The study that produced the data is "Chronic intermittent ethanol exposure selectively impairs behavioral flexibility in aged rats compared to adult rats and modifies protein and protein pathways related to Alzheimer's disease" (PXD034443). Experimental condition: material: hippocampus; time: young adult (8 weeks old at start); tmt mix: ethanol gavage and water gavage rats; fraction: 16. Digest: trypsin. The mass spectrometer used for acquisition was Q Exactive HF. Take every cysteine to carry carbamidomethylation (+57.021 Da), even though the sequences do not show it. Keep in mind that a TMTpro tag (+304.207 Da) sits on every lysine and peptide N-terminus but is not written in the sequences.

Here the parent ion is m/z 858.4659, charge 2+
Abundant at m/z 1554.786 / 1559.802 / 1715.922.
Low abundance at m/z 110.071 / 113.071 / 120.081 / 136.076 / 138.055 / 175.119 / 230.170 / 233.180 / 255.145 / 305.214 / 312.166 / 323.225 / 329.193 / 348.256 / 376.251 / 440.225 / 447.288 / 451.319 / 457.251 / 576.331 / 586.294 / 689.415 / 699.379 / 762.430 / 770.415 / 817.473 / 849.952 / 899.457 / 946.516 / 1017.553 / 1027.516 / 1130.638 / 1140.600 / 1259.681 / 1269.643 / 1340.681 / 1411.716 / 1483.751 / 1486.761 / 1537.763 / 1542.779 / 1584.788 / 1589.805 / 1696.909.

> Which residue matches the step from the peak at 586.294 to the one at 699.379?
The gap is 113.085, which matches leucine or isoleucine (L/I), residue mass 113.084.

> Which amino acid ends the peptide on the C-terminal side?
Arginine (R).

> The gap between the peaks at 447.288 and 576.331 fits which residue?
The two peaks differ by 129.043; this matches glutamate (E), residue mass 129.043.

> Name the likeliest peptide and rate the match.
AAELQEALEQGPR (confidence 99%)

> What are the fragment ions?
1715.922: p; 1340.681: y12; 1140.600: y10; 770.415: y7; 457.251: y4; 576.331: b3; 376.251: b1; 946.516: b6; 1269.643: y11; 1017.553: b7; 689.415: b4; 1027.516: y9; 817.473: b5; 1259.681: b9; 305.214: cleaved tag; 899.457: y8; 1130.638: b8; 447.288: b2; 348.256: a1; 312.166: y3-NH3; 255.145: y2-NH3; 849.952: p-NH3 2+; 175.119: y1; 329.193: y3; 699.379: y6; 586.294: y5; 440.225: y4-NH3

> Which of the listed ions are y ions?
y1, y3, y4, y5, y6, y7, y8, y9, y10, y11 and y12.

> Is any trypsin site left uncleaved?
There are none.